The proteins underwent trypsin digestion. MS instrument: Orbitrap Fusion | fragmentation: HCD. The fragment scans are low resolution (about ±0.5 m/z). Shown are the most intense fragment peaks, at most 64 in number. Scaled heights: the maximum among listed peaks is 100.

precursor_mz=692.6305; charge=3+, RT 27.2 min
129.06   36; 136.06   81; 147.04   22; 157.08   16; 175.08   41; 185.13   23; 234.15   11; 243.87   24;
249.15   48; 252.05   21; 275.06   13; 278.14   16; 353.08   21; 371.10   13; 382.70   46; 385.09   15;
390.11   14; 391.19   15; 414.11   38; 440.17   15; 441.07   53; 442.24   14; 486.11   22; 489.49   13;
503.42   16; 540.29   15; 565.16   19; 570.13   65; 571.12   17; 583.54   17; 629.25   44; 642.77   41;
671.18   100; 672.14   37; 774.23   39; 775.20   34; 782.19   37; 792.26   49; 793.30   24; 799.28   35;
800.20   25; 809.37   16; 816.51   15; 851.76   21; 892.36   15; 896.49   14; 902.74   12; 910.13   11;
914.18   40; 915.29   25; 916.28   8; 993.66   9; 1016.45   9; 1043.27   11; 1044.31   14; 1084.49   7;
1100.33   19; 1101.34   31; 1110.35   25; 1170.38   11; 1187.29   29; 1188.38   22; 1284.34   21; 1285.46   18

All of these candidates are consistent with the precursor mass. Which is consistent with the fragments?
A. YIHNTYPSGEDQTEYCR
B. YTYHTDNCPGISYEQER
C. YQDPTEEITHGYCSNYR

A. Matched b and y ions by option: 16 for A, 3 for B and 3 for C.

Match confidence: near certain, 99%
Assignments: 175.08 y1 | 278.14 y2 | 441.07 y3 | 570.13 y4 | 671.18 y5 | 799.28 y6 | 914.18 y7 | 1043.27 y8 | 1100.33 y9 | 1187.29 y10 | 1284.34 y11 | 642.77 y11 2+ | 414.11 b3 | 629.25 b5 | 792.26 b6 | 157.08 y1-H2O | 782.19 y6-NH3 | 1170.38 y10-NH3 | 774.23 b6-H2O | 809.37 b14-H2O 2+ | 249.15 a2 | 136.06 Imm-Y | 442.24 y3 13C | 571.12 y4 13C | 672.14 y5 13C | 793.30 b6 13C | 915.29 y7 13C | 1188.38 y10 13C | 1285.46 y11 13C